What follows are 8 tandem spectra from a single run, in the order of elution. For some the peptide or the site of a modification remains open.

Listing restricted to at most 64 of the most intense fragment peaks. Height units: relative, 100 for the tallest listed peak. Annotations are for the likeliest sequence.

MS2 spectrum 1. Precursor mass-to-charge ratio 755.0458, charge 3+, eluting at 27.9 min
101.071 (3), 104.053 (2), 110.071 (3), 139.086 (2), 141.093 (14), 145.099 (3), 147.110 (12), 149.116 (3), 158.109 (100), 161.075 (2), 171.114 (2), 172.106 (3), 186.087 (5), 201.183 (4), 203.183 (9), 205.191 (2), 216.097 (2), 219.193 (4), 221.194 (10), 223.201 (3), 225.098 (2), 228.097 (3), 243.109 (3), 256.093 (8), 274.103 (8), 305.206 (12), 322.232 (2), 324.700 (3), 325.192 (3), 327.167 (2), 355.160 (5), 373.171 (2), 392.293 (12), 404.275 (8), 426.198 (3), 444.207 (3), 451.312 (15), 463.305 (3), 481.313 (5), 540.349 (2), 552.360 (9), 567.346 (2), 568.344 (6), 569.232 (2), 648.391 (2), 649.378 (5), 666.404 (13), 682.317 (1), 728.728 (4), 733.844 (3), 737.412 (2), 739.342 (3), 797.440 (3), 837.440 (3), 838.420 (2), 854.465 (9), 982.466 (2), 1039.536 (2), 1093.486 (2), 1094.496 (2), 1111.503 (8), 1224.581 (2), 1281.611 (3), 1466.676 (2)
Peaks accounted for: 101.071 -> immonium Q, 104.053 -> immonium M, 110.071 -> immonium H, 216.097 -> int(GGT), 243.109 -> int(GQG), 256.093 -> b3-18, 274.103 -> b3, 324.700 -> y3-18^2, 325.192 -> y3-17^2, 355.160 -> b4-18, 373.171 -> b4, 426.198 -> b5-18, 444.207 -> b5, 451.312 -> y1, 552.360 -> y2, 648.391 -> y3-18, 649.378 -> y3-17, 666.404 -> y3, 733.844 -> b16^2, 797.440 -> y4, 837.440 -> y5-17, 854.465 -> y5, 982.466 -> b11, 1039.536 -> y7, 1093.486 -> b12-18, 1094.496 -> b12-18 iso1, 1111.503 -> b12, 1224.581 -> b13, 1281.611 -> b14, 1466.676 -> b16
Proposed peptide: DGTVAVSHGGTELGQGMNTK[+304.2054], probability 99%
Precursor error: -2.7 ppm

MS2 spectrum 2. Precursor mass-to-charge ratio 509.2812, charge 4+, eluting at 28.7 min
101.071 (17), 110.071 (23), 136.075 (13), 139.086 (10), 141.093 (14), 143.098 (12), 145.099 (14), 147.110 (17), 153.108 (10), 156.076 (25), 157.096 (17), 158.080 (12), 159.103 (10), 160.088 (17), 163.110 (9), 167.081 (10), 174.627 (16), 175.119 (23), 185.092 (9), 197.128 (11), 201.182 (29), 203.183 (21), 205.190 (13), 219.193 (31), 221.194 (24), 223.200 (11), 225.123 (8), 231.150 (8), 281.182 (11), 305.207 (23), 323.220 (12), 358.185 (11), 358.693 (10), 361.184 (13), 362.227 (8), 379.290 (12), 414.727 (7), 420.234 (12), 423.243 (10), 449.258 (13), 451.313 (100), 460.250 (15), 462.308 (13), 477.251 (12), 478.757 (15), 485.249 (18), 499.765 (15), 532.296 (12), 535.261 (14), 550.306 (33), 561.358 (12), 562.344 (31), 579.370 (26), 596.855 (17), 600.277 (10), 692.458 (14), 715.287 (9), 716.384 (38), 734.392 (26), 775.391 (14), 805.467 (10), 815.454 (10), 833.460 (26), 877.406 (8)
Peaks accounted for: 101.071 -> immonium Q, 110.071 -> immonium H, 358.185 -> b4^2, 414.727 -> b5^2, 451.313 -> y1, 478.757 -> b6^2
Proposed peptide: [+304.2054]-HADSLQQLDN[+0.9840]GVK[+304.2054], probability 30%; else other, probability 70%

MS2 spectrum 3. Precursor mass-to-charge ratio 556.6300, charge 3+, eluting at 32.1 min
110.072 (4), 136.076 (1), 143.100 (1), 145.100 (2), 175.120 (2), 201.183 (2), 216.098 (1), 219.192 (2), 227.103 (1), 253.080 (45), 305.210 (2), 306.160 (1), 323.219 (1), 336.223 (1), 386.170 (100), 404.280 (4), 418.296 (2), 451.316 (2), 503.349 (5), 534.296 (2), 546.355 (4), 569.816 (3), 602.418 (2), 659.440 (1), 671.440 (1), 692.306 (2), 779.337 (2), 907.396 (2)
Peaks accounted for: 175.120 -> y1, 306.160 -> y2, 404.280 -> b1, 503.349 -> b2, 602.418 -> b3, 671.440 -> b4-18, 692.306 -> y6, 779.337 -> y7, 907.396 -> y9
Proposed peptide: [+304.2054]-VVVSAGASGAEEMR with an M+1 precursor, probability 90%

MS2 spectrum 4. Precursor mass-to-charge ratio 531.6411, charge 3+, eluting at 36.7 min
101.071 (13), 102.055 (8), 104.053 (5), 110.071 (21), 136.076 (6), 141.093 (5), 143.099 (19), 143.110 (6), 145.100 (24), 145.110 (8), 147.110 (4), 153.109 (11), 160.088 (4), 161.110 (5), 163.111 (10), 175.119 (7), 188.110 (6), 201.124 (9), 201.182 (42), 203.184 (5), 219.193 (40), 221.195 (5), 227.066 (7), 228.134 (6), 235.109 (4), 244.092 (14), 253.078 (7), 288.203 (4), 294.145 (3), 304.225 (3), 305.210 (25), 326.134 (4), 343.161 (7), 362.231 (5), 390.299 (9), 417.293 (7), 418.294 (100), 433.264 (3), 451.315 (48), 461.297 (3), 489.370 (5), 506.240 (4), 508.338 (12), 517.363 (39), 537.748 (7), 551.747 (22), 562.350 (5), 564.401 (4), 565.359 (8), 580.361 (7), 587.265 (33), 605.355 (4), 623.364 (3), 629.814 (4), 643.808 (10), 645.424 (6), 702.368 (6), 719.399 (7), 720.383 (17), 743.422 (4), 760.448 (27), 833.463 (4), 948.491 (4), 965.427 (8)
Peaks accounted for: 101.071 -> immonium Q, 305.210 -> cleaved tag, 326.134 -> int(DLN[-17.0265]), 343.161 -> int(VQD), 390.299 -> a1, 418.294 -> b1, 451.315 -> y1, 489.370 -> a2, 508.338 -> y2, 517.363 -> b2, 605.355 -> y3-18, 623.364 -> y3, 645.424 -> b3, 702.368 -> y4-18, 720.383 -> y4, 743.422 -> b4-17, 760.448 -> b4, 833.463 -> y5, 948.491 -> y6
Proposed peptide: [+304.2054]-LVQDLN[-17.0265]DGK[+304.2054], probability 75%; else other, probability 25%

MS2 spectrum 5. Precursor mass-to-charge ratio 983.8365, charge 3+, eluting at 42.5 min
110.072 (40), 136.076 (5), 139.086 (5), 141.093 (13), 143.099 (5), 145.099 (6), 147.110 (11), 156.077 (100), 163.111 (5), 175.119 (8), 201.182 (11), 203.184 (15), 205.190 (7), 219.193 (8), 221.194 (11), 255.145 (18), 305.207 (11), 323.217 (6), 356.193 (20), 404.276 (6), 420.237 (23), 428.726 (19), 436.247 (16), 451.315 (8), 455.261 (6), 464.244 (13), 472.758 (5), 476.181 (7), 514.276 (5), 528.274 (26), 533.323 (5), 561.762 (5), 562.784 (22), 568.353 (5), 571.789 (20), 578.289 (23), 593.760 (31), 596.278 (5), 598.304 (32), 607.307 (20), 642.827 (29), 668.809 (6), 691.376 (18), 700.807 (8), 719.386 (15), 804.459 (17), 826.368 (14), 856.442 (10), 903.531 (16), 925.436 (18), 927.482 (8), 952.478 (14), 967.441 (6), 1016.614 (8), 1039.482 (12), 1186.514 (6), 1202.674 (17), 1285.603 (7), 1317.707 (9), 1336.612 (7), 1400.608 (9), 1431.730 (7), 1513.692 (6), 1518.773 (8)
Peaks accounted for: 110.072 -> immonium H, 175.119 -> y1, 420.237 -> b1, 428.726 -> b5^2, 464.244 -> b6^2, 528.274 -> b7^2, 533.323 -> b2, 562.784 -> b8-18^2, 571.789 -> b8^2, 578.289 -> y6, 598.304 -> b9-18^2, 607.307 -> b9^2, 642.827 -> b10^2, 691.376 -> y7, 719.386 -> b4, 804.459 -> y8, 856.442 -> b5, 903.531 -> y9, 927.482 -> b6, 967.441 -> b16^2, 1016.614 -> y10, 1202.674 -> y12, 1317.707 -> y13, 1431.730 -> b11
Proposed peptide: [+304.2054]-DIGEHAQSAAFSNN[+0.9840]GEIVIIGTTSGR, probability 90%
Precursor error: +3.2 ppm

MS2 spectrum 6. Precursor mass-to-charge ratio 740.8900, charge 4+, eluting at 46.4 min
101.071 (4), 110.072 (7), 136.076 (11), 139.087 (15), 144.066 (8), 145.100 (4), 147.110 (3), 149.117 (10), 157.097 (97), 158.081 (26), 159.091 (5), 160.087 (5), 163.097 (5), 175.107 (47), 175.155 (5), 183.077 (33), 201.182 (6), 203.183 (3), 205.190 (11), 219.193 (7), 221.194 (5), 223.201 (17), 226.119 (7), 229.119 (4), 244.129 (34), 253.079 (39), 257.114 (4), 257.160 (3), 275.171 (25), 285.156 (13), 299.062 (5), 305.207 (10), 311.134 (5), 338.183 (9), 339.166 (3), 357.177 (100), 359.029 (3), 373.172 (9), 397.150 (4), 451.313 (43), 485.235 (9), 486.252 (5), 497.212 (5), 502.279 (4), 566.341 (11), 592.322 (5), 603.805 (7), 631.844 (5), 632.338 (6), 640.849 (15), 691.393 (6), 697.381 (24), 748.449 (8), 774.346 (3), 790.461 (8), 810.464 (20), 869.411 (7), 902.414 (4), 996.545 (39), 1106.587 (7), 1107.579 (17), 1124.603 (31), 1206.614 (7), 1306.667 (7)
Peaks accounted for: 101.071 -> immonium Q, 136.076 -> immonium Y, 592.322 -> b3, 691.393 -> b4, 790.461 -> b5, 869.411 -> y8
Proposed peptide: [+304.2054]-ATDVVIPNNGTVELVYTPEGGQPER with an M+1 precursor, probability 20%; else [+304.2054]-ATDVVIPNN[+0.9840]GTVELVYTPEGGQPER, probability 5%; else other, probability 75%
Either deamidation, or the instrument picked a heavier isotope.

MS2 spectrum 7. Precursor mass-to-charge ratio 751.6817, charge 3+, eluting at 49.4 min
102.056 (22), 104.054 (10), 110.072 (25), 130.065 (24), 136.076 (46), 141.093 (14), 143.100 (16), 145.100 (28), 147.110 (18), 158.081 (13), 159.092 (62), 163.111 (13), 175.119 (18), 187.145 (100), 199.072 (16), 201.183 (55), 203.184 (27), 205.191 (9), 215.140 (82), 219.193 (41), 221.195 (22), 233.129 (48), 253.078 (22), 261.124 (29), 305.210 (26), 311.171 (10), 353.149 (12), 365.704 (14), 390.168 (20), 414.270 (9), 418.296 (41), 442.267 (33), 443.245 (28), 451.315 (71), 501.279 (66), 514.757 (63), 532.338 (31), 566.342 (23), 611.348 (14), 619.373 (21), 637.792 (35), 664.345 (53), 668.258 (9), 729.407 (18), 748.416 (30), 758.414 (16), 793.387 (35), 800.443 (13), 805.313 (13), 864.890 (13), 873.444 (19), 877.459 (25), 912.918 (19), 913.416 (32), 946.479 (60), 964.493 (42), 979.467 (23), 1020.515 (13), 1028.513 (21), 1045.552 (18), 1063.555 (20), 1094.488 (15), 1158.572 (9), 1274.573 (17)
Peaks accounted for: 102.056 -> immonium E, 104.054 -> immonium M, 110.072 -> immonium H, 136.076 -> immonium Y, 159.092 -> immonium W, 175.119 -> y1, 390.168 -> int(EYP), 414.270 -> a1, 442.267 -> b1, 501.279 -> y4, 514.757 -> b7^2, 637.792 -> b9^2, 664.345 -> y5, 793.387 -> y6, 979.467 -> y7, 1028.513 -> b7, 1094.488 -> y8, 1274.573 -> b9
Proposed peptide: [+304.2054]-HGFD[-18.0106]GLDMDWEYPTQR, probability 45%; else [+304.2054]-HGFDGLD[-18.0106]MDWEYPTQR, probability 40%; else other, probability 15%
The doubt is over which residue is modified.

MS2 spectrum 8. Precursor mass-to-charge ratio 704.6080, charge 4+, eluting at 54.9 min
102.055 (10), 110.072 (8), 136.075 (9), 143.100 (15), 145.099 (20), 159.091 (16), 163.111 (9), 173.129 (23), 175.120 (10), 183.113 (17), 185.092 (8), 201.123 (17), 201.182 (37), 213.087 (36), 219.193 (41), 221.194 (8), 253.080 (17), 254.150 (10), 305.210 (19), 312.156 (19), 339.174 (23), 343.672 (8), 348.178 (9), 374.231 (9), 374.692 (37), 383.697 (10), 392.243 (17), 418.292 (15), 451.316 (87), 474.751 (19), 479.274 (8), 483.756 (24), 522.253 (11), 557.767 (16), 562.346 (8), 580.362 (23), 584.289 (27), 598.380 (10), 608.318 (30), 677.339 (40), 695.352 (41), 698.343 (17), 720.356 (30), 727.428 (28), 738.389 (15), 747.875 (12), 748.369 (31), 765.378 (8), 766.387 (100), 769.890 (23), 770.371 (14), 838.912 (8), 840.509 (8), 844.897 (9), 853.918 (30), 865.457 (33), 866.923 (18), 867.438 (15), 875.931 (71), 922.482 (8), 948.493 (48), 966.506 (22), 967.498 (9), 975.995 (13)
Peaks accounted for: 102.055 -> immonium E, 173.129 -> int(VT-28), 183.113 -> int(VT-18), 185.092 -> int(PS), 201.123 -> int(VT), 213.087 -> int(PD), 305.210 -> cleaved tag, 312.156 -> int(VPD), 392.243 -> b1, 451.316 -> y1, 479.274 -> b2, 562.346 -> y2-18, 580.362 -> y2, 608.318 -> b3, 677.339 -> b4-18, 695.352 -> b4, 720.356 -> y9^2, 727.428 -> y3, 738.389 -> a5, 748.369 -> b5-18, 766.387 -> b5, 769.890 -> y10^2, 840.509 -> y4, 865.457 -> b6, 866.923 -> y12-18^2, 875.931 -> y12^2, 948.493 -> b7-18, 966.506 -> b7, 975.995 -> y14^2
Proposed peptide: [+304.2054]-SSESAVTVPDVPSFETLFEK[+304.2054] with a calcium ion in place of two protons (+37.947 Da); the site is not settled, probability 90%

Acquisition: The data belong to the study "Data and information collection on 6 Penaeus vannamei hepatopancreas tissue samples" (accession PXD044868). Sample: Penaeus vannamei. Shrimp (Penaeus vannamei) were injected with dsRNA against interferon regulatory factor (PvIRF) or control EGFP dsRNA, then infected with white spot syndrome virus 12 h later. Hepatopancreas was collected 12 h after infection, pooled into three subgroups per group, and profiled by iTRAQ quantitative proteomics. Enzymatic digestion was performed using trypsin. MS instrument: Q Exactive HF.